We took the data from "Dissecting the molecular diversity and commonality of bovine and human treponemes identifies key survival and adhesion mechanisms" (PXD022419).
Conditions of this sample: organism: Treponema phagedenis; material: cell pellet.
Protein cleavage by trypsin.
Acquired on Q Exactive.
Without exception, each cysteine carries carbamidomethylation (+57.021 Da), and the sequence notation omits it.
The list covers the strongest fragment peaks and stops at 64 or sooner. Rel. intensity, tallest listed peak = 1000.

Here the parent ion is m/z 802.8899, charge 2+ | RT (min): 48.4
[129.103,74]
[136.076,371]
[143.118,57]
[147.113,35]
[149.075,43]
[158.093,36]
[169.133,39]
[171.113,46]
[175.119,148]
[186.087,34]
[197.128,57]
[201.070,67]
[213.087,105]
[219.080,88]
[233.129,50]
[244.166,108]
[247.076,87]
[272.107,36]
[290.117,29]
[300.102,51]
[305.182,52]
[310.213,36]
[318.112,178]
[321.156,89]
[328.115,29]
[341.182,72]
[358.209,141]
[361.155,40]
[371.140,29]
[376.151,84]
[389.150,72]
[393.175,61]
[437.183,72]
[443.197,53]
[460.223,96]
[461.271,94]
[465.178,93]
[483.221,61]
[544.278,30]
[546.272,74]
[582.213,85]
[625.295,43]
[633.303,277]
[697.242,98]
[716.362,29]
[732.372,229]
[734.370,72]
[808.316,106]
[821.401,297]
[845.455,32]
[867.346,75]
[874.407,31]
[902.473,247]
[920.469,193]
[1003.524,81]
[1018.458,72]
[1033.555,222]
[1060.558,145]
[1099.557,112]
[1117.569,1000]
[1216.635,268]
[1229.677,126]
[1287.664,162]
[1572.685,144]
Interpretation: AN[+0.9840]MAVGGTGIVSGMNPK - highly likely
Molecular formula: C66H113N19O23S2
Theoretical neutral mass: 1603.7698 Da
Precursor mass error: -2.8 ppm
Intensity explained: 50%
Backbone bonds with an ion: 12 of 16
Peaks accounted for: 147.113 y1, 244.166 y2, 358.209 y3, 546.272 y5, 633.303 y6, 732.372 y7, 845.455 y8, 902.473 y9, 1003.524 y10, 1117.569 y12, 1216.635 y13, 1287.664 y14, 318.112 b3, 389.150 b4, 129.103 y1-18, 341.182 y3-17, 1099.557 y12-18, 300.102 b3-18, 371.140 b4-18, 290.117 a3, 361.155 a4, 143.118 int AV-28, 171.113 int AV, 219.080 int N[+0.9840]M-28, 247.076 int N[+0.9840]M